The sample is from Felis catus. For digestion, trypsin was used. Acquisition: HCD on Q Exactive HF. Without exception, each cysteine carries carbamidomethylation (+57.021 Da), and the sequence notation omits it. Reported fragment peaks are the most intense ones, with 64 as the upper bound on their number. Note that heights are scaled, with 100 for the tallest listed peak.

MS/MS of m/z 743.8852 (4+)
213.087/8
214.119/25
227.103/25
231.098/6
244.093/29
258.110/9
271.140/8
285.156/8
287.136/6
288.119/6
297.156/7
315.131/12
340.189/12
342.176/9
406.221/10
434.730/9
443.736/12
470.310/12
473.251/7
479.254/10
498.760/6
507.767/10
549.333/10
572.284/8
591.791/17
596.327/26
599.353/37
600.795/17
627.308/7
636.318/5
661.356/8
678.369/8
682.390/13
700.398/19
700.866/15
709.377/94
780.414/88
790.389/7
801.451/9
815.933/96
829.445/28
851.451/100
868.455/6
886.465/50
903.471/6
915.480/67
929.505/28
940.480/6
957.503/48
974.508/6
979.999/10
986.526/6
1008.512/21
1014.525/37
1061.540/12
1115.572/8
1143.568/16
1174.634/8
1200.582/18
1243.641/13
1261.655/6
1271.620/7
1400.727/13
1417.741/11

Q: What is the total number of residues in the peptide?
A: 29 residues long.

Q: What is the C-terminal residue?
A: Arginine, symbol R.

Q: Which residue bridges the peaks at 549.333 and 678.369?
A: They sit 129.036 apart, and that matches glutamate (E) (residue mass 129.043).

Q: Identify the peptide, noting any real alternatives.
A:
1. RLSLETEGAGEGAAAAAPELSALEEAFRR - confident, 99%

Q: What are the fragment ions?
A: internal ET-H2O at 213.087 | internal AAA at 214.119 | internal PE at 227.103 | internal ET at 231.098 | internal GEG at 244.093 | internal EGA at 258.110 | internal GAAA at 271.140 | internal AAAA at 285.156 | internal TEG at 288.119 | internal EGAG at 315.131 | internal PEL at 340.189 | b7-H2O^2 at 406.221 | b8-H2O^2 at 434.730 | b8^2 at 443.736 | b4 at 470.310 | y12^3 at 473.251 | b9^2 at 479.254 | b10-H2O^2 at 498.760 | b10^2 at 507.767 | y4 at 549.333 | b11^2 at 572.284 | b12-H2O^2 at 591.791 | y10^2 at 596.327 | b5 at 599.353 | b12^2 at 600.795 | b13-H2O^2 at 627.308 | b13^2 at 636.318 | y5 at 678.369 | b6-H2O at 682.390 | b6 at 700.398 | y12-NH3^2 at 700.866 | y12^2 at 709.377 | y14^2 at 780.414 | y6-NH3 at 790.389 | a7 at 801.451 | y15^2 at 815.933 | b7 at 829.445 | y16^2 at 851.451 | b8-H2O at 868.455 | b8 at 886.465 | y7-NH3 at 903.471 | y18^2 at 915.480 | a9 at 929.505 | b9-NH3 at 940.480 | b9 at 957.503 | y8-NH3 at 974.508 | y19^2 at 979.999 | a10 at 986.526 | y20^2 at 1008.512 | b10 at 1014.525 | y9-NH3 at 1061.540 | a11 at 1115.572 | b11 at 1143.568 | y10-NH3 at 1174.634 | b12 at 1200.582 | b13 at 1271.620 | y12-NH3 at 1400.727 | y12 at 1417.741

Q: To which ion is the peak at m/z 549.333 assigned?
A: m/z 549.333 is due to y4, that is, the last 4 residues (AFRR), charge 1+.

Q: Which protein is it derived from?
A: Tubulin polymerization promoting protein (TPPP, A0ABI7VPM0), residues 55 to 83.

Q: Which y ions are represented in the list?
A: y4, y5, y10, y12, y14, y15, y16, y18, y19 and y20.

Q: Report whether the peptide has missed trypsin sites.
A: 2 found, after R1 and R28.